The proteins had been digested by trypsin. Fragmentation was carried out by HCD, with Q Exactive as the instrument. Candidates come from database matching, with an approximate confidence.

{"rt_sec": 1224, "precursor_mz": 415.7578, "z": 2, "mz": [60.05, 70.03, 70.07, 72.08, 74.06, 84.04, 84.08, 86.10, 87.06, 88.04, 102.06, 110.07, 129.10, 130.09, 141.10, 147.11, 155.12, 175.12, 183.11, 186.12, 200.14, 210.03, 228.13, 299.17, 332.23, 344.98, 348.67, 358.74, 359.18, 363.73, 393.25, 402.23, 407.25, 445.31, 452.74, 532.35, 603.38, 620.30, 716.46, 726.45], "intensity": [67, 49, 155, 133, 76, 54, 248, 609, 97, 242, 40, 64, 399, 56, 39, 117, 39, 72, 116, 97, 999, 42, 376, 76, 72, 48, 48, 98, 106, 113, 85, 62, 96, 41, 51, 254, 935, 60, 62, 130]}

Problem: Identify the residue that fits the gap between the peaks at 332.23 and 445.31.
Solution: Observed difference: 113.08. Matching residue: leucine or isoleucine (L/I). Residue mass: 113.08.

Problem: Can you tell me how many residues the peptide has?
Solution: It has 8 residues.

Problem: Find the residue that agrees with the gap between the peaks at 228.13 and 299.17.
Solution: Gap: 71.04 | Match: alanine (A) | Residue mass: 71.04

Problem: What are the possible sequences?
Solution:
#1 NLASIGKK (99%)

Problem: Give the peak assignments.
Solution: 60.05 [imm. S], 84.08 [imm. K-NH3], 86.10 [imm. L/I], 87.06 [a1], 129.10 [y1-H2O], 130.09 [y1-NH3], 147.11 [y1], 186.12 [internal GK], 200.14 [a2], 228.13 [b2], 299.17 [b3], 332.23 [y3], 358.74 [y7++], 445.31 [y4], 532.35 [y5], 603.38 [y6], 716.46 [y7]

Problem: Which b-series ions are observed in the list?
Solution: b2 and b3.